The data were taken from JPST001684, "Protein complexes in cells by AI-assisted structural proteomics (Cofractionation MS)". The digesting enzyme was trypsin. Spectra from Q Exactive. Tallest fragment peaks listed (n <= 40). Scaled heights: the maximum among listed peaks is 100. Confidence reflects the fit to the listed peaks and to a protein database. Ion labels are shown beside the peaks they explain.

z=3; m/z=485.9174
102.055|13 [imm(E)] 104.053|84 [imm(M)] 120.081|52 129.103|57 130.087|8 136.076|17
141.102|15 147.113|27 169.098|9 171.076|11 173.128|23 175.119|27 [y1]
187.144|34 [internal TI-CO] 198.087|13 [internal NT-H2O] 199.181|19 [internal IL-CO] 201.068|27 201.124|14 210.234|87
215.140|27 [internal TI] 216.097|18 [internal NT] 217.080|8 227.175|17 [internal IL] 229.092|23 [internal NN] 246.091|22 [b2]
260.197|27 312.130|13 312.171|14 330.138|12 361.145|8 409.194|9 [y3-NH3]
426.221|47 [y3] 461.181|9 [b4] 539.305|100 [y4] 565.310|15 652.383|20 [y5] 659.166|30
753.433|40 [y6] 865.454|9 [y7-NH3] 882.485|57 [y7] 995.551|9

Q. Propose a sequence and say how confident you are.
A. {"MNNTIETILNHR": "near certain, 99%"}